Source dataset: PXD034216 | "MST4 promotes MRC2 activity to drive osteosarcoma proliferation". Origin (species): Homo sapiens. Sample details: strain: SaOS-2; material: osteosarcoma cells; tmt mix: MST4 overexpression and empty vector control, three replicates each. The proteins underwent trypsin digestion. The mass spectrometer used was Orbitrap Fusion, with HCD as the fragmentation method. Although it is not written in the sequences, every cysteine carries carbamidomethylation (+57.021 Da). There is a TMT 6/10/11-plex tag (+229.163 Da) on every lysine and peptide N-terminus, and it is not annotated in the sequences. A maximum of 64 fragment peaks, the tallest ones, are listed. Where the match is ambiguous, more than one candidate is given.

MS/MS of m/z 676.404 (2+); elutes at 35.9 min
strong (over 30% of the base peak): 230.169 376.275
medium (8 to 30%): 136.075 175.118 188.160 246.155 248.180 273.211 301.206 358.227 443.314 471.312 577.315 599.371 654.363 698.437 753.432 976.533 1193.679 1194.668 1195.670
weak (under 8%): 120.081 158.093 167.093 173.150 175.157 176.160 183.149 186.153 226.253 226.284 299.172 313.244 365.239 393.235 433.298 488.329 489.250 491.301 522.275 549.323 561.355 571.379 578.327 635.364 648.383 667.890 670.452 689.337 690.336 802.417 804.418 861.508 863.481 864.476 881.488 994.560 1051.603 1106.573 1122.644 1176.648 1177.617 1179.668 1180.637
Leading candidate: AGLQVYN(deam)K (0.99)
Modifications: deamidation on N7 | Cleavages seen: 7 of 7 | Species: Homo sapiens | Measured neutral mass: 1350.793 Da
Ion assignments: 136.075: imm Y; 230.169: whole tag; 273.211: a1; 299.172: internal-GLQ; 301.206: b1; 358.227: b2; 376.275: y1; 443.314: a3; 471.312: b3; 491.301: y2; 599.371: b4; 654.363: y3; 667.890: parent-NH3(2+); 698.437: b5; 753.432: y4; 861.508: b6; 881.488: y5; 976.533: b7; 1051.603: y7